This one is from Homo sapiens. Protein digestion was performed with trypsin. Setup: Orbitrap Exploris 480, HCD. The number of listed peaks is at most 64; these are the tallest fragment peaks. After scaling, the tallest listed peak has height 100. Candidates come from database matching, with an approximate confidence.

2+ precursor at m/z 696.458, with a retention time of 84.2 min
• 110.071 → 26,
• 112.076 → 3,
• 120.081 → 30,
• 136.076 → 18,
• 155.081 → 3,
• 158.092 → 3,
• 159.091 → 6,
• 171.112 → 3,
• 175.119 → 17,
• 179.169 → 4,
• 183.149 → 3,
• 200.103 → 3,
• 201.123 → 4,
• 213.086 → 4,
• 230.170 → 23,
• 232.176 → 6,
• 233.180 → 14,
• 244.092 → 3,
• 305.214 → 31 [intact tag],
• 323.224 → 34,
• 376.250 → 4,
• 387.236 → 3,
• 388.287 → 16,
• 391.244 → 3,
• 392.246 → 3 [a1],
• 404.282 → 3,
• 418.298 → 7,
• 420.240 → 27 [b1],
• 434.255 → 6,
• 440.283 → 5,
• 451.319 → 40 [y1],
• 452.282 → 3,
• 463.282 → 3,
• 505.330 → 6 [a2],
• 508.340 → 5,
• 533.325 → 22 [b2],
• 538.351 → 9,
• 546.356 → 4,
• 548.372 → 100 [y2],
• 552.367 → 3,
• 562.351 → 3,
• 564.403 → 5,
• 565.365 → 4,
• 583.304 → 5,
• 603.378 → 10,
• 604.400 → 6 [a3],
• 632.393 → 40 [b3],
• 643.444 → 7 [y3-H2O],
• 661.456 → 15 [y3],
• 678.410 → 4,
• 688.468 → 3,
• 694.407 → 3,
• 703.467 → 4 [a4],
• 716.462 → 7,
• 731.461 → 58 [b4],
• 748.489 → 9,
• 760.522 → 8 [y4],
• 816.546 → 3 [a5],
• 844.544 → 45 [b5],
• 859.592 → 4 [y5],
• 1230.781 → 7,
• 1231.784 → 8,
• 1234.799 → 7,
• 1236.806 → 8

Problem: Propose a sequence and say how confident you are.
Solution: (+304.21)-N(+0.98)LVVIPK(+304.21), confident, 99%

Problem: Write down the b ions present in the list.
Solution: b1, b2, b3, b4 and b5.

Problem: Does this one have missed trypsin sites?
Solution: No missed sites.

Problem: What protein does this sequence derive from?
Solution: Aldo-keto reductase family 1 member B1 (AKR1B1, P15121), residues 257 to 263.